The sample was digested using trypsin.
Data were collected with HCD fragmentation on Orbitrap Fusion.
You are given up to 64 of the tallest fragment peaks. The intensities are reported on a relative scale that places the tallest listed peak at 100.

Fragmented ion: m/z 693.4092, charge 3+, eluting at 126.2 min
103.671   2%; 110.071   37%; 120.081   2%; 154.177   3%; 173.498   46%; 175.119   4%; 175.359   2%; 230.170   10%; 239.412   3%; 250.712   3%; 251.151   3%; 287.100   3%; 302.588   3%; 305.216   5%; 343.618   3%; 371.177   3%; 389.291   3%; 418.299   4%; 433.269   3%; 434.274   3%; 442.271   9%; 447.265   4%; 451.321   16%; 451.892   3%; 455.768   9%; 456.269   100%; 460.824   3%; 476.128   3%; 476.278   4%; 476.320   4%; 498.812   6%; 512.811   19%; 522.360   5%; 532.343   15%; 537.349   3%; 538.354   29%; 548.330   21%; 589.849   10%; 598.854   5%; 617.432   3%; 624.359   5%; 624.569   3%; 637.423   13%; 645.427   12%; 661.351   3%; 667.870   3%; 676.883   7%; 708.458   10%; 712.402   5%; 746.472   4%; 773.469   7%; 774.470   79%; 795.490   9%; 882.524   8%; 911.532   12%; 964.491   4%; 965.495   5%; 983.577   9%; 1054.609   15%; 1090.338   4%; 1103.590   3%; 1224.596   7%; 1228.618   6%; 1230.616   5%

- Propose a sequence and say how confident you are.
  - (tmtpro)-LNLEHIATSSAVSK(tmtpro) - 0.99

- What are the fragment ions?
  110.071 = imm H; 251.151 = int(HI); 305.216 = intact tag; 418.299 = b1; 447.265 = b5-H2O 2+; 451.321 = y1; 456.269 = b5 2+; 512.811 = b6 2+; 532.343 = b2; 538.354 = y2; 548.330 = b7 2+; 589.849 = b8-H2O 2+; 598.854 = b8 2+; 617.432 = a3; 637.423 = y3; 645.427 = b3; 676.883 = b10-H2O 2+; 708.458 = y4; 712.402 = b11-H2O 2+; 746.472 = a4; 774.470 = b4; 795.490 = y5; 882.524 = y6; 911.532 = b5; 983.577 = y7; 1054.609 = y8

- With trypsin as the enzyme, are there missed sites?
  Missed sites: 0.

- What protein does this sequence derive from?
  Vacuolar protein sorting-associated protein 35 (Vps35, Q9EQH3), residues 383 to 396.